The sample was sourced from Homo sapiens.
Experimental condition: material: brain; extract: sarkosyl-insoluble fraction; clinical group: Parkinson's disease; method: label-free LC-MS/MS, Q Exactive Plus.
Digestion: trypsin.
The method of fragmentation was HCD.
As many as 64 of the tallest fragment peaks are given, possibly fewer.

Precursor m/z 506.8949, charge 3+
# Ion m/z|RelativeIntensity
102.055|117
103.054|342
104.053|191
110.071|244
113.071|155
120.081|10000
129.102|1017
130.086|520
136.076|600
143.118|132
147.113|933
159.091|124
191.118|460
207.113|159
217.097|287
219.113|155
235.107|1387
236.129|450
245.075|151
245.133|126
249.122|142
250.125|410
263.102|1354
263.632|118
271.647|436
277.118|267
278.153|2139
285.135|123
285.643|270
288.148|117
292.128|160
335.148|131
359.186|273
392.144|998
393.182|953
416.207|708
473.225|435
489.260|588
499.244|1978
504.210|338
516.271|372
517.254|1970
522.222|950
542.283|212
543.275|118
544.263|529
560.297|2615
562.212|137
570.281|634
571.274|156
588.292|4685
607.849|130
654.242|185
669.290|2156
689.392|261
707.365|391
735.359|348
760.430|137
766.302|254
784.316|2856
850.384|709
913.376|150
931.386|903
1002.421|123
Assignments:
120.081 → F immonium
588.292 → b6
784.316 → y6
560.297 → a6
669.290 → y5
278.153 → y2
499.244 → b5-H2O
517.254 → b5
235.107 → internal FD-CO
263.102 → internal FD
129.102 → y1-H2O
392.144 → internal DFE
393.182 → y3
522.222 → y4
147.113 → y1
931.386 → y7
850.384 → b8
416.207 → b4
570.281 → b6-H2O
489.260 → a5
130.086 → y1-NH3
191.118 → internal AF-CO
250.125 → b5-H2O++
707.365 → a7
735.359 → b7
504.210 → y4-H2O
359.186 → b3
285.643 → b6-H2O++
277.118 → internal FE
766.302 → y6-H2O
104.053 → M immonium
219.113 → internal AF
245.075 → internal EN(+0.98)
913.376 → y7-H2O
249.122 → internal FE-CO
335.148 → y5++
1002.421 → y8
102.055 → E immonium
288.148 → b2
Interpretation: RMAGTAFDFEN(+0.98)MK, very high, 99%
PTMs: deamidation on N11 | Monoisotopic mass: 1517.6643 Da | Error: -0.9 ppm | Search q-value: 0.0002